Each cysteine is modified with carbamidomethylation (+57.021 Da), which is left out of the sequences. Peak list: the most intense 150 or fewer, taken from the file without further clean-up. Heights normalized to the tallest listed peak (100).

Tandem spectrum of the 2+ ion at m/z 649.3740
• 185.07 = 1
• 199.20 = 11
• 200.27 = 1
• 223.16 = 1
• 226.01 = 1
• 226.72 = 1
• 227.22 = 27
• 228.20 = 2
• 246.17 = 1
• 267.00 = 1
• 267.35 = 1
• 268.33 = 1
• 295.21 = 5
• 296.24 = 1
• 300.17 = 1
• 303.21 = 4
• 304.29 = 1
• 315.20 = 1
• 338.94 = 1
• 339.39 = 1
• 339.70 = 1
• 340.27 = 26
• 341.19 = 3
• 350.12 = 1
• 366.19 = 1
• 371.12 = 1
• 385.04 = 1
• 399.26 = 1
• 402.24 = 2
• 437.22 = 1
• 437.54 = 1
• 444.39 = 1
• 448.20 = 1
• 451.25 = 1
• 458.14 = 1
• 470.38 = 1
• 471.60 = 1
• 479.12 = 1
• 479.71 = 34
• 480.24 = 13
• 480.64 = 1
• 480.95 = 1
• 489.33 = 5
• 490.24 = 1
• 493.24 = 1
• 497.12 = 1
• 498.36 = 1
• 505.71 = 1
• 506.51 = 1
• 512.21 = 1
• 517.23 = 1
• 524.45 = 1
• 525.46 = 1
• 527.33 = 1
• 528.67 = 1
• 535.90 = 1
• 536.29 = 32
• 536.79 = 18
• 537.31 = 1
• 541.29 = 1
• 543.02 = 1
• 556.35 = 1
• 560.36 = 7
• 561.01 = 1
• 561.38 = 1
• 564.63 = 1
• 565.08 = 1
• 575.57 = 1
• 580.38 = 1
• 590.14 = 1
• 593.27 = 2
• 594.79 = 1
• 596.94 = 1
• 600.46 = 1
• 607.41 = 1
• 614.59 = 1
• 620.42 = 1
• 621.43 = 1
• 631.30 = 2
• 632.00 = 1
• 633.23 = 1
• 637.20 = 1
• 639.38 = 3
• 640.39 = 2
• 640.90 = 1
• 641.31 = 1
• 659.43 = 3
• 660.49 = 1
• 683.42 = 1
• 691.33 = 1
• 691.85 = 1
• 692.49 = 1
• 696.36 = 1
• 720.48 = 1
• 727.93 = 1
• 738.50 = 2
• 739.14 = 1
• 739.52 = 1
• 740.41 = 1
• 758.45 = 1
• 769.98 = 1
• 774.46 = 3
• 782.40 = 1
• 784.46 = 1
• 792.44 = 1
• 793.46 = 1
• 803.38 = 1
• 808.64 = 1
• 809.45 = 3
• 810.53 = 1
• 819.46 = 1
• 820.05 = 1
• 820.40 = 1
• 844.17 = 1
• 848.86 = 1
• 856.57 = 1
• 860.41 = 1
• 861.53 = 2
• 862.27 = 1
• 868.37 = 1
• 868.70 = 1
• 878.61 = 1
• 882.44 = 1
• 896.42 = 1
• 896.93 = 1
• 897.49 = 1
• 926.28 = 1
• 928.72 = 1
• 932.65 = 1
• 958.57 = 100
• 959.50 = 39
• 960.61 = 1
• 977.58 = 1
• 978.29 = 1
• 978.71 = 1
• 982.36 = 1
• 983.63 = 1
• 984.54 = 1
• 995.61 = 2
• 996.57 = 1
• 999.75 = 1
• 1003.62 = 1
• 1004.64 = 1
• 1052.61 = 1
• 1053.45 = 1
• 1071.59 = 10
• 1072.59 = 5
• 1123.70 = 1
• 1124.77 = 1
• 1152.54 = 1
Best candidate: LLLPSDVASVGAR
Assignment confidence: almost certain, 99%
Close rivals: none
Elemental formula: C57H100N16O18; Calculated monoisotopic mass: 1296.7402 Da; Explained intensity: 75%; Cleavages seen: 8 of 12; Protein match: Cation-transporting P-type ATPase N-terminal domain-containing protein (AB1Y20_012742, A0AB34IM98); Residues: 400-412; Precursor neutral mass: 1296.733 Da; Order not shown by the fragments: P4-S5, G11-R13
Explained peaks: a2 199.20 | b2 227.22 | y3 303.21 | b3 340.27 | y4 402.24 | y10++ 479.71 | y5 489.33 | y5 iso1 490.24 | y11++ 536.29 | y6 560.36 | b6 639.38 | y7 659.43 | y7 iso1 660.49 | b7 738.50 | y8 774.46 | b8 809.45 | b8 iso1 810.53 | y10 958.57 | y10 iso1 959.50 | b10 995.61 | b10 iso1 996.57 | y11 1071.59 | y11 iso1 1072.59

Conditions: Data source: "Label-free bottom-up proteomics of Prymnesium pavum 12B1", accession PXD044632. Sample organism: Prymnesium parvum. Conditions of this sample: strain: 12B1; material: lyophilized cell pellet; extract: tryptic peptides (urea/SDS lysate). The protein sample was treated with trypsin for digestion. MS/MS on Orbitrap Fusion, fragmentation by CID. Fragment masses are of low resolution, good to about 0.5 m/z.